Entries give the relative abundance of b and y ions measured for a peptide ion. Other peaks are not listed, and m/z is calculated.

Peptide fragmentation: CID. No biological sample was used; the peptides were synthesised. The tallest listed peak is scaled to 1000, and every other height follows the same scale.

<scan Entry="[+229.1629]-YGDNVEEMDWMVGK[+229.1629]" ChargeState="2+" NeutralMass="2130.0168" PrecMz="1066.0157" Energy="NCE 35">
<masses>376.276 393.234 433.297 450.255 532.366 565.282 663.406 677.323 679.325 726.857 778.393 849.485 907.436 964.512 1036.479 1095.553 1167.519 1224.595 1282.546 1353.638 1452.706 1468.625 1566.749 1599.666 1681.776 1698.734 1738.798 1755.756</masses>
<heights>120 60 280 40 170 650 140 10 180 10 160 1000 260 190 270 180 140 190 960 170 70 110 450 140 30 140 90 50</heights>
<assignment>"y1" "b1" "y2" "b2" "y3" "b3" "y4" "y9 2+" "b4" "y10 2+" "b5" "y5" "b6" "y6" "b7" "y7" "b8" "y8" "b9" "y9" "y10" "b10" "y11" "b11" "y12" "b12" "y13" "b13"</assignment>
</scan>

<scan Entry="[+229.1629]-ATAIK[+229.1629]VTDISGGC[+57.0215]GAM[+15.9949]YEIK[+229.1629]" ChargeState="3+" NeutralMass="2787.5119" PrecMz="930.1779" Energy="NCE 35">
<masses>376.276 472.321 473.292 489.360 521.855 572.379 586.376 618.402 629.892 686.434 729.950 758.461 781.466 786.972 866.987 895.498 1004.534 1042.703 1056.560 1102.079 1150.587 1207.129 1244.663 1258.777 1330.633 1417.665 1530.749</masses>
<heights>125 42 42 125 42 42 83 83 1000 167 167 83 83 125 333 208 42 42 42 42 167 125 42 42 42 42 83</heights>
<assignment>"y1" "b5 2+" "b3" "y2" "b6 2+" "b7 2+" "b4" "y3" "b8 2+" "b9 2+" "b10 2+" "b11 2+" "y4" "b12 2+" "b13 2+" "b14 2+" "b16 2+" "b6" "y7" "y16 2+" "b18 2+" "b19 2+" "y19 2+" "b8" "y10" "y11" "y12"</assignment>
</scan>

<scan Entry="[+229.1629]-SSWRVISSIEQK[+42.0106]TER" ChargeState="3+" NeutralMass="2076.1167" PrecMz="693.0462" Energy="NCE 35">
<masses>288.161 304.162 317.202 352.190 373.711 404.234 405.209 416.712 423.245 473.254 479.787 516.770 523.303 560.286 566.819 575.315 590.314 616.828 623.361 666.362 687.883 703.373 744.412 746.415 751.912 832.416 836.965 837.452 845.483 880.968 887.488 945.500 952.010 958.567 1032.532 1045.599 1119.564 1132.631 1232.648 1245.715 1331.717 1374.758 1502.816 1672.922 1673.897 1760.929</masses>
<heights>30 60 80 50 390 130 120 140 110 270 170 40 180 300 360 260 400 240 510 370 20 360 180 270 760 440 330 490 240 160 390 280 1000 310 210 20 340 40 180 70 130 40 40 10 10 10</heights>
<assignment>"y4 2+" "y2" "b1" "y5 2+" "b4 2+" "b2" "y3" "y6 2+" "b5 2+" "y7 2+" "b6 2+" "y8 2+" "b7 2+" "y9 2+" "b8 2+" "y4" "b3" "y10 2+" "b9 2+" "y11 2+" "b10 2+" "y5" "y12 2+" "b4" "b11 2+" "y6" "b12 2+" "y13 2+" "b5" "y14 2+" "b13 2+" "y7" "b14 2+" "b6" "y8" "b7" "y9" "b8" "y10" "b9" "y11" "b10" "b11" "b12" "y13" "y14"</assignment>
</scan>

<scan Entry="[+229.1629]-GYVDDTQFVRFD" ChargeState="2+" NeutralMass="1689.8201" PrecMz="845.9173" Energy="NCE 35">
<masses>287.192 437.214 450.255 536.283 549.323 571.759 621.293 664.350 683.351 702.825 705.864 779.377 811.410 880.425 912.457 1008.484 1027.484 1142.511 1155.552 1241.580 1254.620 1404.643</masses>
<heights>10 20 40 20 50 10 10 220 40 20 190 1000 30 20 330 70 150 40 40 30 30 20</heights>
<assignment>"b1" "y3" "b2" "y4" "b3" "y9 2+" "y10 2+" "b4" "y5" "y11 2+" "b10 2+" "b5" "y6" "b6" "y7" "b7" "y8" "y9" "b8" "y10" "b9" "y11"</assignment>
</scan>

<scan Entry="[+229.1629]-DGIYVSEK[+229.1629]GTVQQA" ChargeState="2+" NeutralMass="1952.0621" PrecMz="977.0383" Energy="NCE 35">
<masses>345.197 346.172 402.219 515.303 603.310 675.887 678.366 704.398 754.922 776.433 777.434 804.456 804.943 864.466 868.485 932.514 960.568 993.509 1089.610 1176.642 1275.711 1350.767 1407.788 1438.774 1508.836 1551.858 1607.905 1608.879 1735.963</masses>
<heights>490 40 80 180 10 190 280 110 360 30 260 380 180 90 590 1000 210 130 70 360 140 90 20 190 40 10 100 730 10</heights>
<assignment>"b1" "y3" "b2" "b3" "y6" "b8 2+" "b4" "b9 2+" "b10 2+" "y12 2+" "b5" "b11 2+" "y13 2+" "b6" "b12 2+" "b13 2+" "y7" "b7" "y8" "y9" "y10" "b8" "b9" "y11" "b10" "y12" "b11" "y13" "b12"</assignment>
</scan>

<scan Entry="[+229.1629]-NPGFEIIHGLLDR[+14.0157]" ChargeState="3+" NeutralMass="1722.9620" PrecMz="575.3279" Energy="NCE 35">
<masses>189.135 304.162 344.213 362.709 417.246 419.251 441.266 475.793 498.287 530.330 540.314 569.316 587.351 597.827 613.848 645.356 654.369 690.885 710.911 724.410 768.425 774.398 837.494 887.482 950.578 1000.567</masses>
<heights>110 40 120 690 120 110 20 100 180 170 50 160 1000 270 20 120 130 100 60 800 420 640 190 510 50 550</heights>
<assignment>"y1" "y2" "b1" "y6 2+" "y3" "y7 2+" "b2" "y8 2+" "b3" "y4" "y9 2+" "b8 2+" "y5" "b9 2+" "y10 2+" "b4" "b10 2+" "y12 2+" "b11 2+" "y6" "b12 2+" "b5" "y7" "b6" "y8" "b7"</assignment>
</scan>

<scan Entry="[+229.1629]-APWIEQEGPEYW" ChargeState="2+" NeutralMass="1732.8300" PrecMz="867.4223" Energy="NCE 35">
<masses>301.207 368.160 584.339 594.256 651.277 697.423 780.320 826.466 908.378 954.525 1037.421 1083.567 1140.589 1150.505 1336.584 1366.684 1433.637 1529.747</masses>
<heights>191 214 238 214 453 548 262 571 262 524 310 1000 738 143 24 548 167 48</heights>
<assignment>"b1" "y2" "b3" "y4" "y5" "b4" "y6" "b5" "y7" "b6" "y8" "b7" "b8" "y9" "y10" "b10" "y11" "b11"</assignment>
</scan>

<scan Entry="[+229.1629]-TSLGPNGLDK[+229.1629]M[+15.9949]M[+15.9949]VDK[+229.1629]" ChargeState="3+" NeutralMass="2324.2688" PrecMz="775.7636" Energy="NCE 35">
<masses>376.276 621.354 975.507 1084.584</masses>
<heights>500 750 500 1000</heights>
<assignment>"y1" "y6 2+" "b14 2+" "b9"</assignment>
</scan>